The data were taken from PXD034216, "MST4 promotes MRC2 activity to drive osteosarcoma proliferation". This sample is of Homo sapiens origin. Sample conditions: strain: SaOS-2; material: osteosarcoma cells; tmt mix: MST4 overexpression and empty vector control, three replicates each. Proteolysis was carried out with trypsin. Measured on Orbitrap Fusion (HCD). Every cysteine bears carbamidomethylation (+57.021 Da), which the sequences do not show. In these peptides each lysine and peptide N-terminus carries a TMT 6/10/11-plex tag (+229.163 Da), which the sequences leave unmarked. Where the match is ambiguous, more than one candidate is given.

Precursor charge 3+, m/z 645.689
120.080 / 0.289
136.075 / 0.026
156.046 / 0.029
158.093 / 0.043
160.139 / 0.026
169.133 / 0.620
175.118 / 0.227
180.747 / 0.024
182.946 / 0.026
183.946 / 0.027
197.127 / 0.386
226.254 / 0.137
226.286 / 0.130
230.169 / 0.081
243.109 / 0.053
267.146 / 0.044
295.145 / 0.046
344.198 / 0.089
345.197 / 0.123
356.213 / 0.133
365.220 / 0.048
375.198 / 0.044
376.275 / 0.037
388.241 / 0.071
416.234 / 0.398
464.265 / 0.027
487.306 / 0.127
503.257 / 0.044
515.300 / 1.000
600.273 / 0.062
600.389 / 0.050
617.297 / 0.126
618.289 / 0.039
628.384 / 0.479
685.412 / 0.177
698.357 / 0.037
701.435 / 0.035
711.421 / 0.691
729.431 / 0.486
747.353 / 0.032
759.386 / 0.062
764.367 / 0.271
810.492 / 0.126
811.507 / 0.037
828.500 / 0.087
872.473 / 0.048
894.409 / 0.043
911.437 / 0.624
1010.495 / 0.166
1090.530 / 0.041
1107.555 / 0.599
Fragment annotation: 175.12 = y1+ | 375.20 = y3+ | 503.26 = y4+ | 617.30 = y5+ | 764.37 = y6+ | 911.44 = y7+ | 1010.50 = y8+ | 1107.56 = y9+ | 345.20 = b1+ | 416.23 = b2+ | 515.30 = b3+ | 628.38 = b4+ | 729.43 = b5+ | 828.50 = b6+ | 158.09 = y1-NH3+ | 600.27 = y5-NH3+ | 894.41 = y7-NH3+ | 1090.53 = y9-NH3+ | 711.42 = b5-H2O+ | 810.49 = b6-H2O+ | 388.24 = a2+ | 487.31 = a3+ | 600.39 = a4+ | 701.44 = a5+ | 169.13 = int VP-CO | 197.13 = int VP | 243.11 = int NQ | 267.15 = int FF-CO | 295.15 = int FF | 344.20 = int PVF | 120.08 = immonium F | 230.17 = cleaved tag
Best hit: DAVITVPVFFNQAER
Probability correct: 99%
Formula: C86[13C]4H140N21[15N]O25
Protein: Hypoxia up-regulated protein 1 (HYOU1, Q9Y4L1)
Protein positions: 171-185
Neutral mass: 1934.045 Da